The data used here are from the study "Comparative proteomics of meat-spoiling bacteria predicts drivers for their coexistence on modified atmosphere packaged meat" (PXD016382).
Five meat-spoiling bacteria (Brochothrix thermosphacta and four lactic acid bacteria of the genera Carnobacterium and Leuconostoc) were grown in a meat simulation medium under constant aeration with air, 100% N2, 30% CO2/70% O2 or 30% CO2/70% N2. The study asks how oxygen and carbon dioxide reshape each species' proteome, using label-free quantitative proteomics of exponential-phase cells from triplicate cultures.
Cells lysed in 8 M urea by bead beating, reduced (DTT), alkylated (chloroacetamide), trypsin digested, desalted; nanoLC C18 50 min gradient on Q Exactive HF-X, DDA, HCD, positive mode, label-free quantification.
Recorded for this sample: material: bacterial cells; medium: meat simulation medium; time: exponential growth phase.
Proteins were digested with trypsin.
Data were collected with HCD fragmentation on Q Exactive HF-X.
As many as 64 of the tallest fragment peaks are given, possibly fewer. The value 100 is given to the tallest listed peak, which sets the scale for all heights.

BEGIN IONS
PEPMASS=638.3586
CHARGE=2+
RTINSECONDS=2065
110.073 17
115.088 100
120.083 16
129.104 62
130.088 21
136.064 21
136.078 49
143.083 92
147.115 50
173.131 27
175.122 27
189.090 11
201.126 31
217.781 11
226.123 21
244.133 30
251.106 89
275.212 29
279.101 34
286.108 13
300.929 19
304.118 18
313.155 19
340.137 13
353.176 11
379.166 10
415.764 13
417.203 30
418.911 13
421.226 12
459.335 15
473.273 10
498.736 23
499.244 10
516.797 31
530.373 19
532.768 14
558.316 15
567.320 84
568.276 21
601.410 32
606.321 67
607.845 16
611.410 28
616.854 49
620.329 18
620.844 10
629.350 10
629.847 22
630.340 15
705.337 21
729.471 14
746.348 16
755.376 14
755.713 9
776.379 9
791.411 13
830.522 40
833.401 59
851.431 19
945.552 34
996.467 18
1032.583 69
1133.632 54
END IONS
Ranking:
1. (+43.01)-VTSDTQAAALKK (0.85)
Mods: carbamylation on the N-terminus | Calculated mass: 1274.6830 Da | Intensity explained: 52% | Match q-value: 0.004 | Species: Brochothrix thermosphacta | Measured neutral mass: 1274.703 Da
Identified fragments: 115.088 is a1; 129.104 is y1-18; 130.088 is y1-17; 143.083 is b1; 147.115 is y1; 189.090 is internal TS; 226.123 is b2-18; 244.133 is b2; 275.212 is y2; 286.108 is internal TSD-18; 304.118 is internal TSD; 313.155 is b3-18; 415.764 is y8^2+; 459.335 is y4; 516.797 is y10^2+; 530.373 is y5; 558.316 is y11-18^2+; 567.320 is y11^2+; 601.410 is y6; 629.350 is parent-18^2+; 629.847 is parent-17^2+; 729.471 is y7; 746.348 is b7; 830.522 is y8; 945.552 is y9; 1032.583 is y10; 1133.632 is y11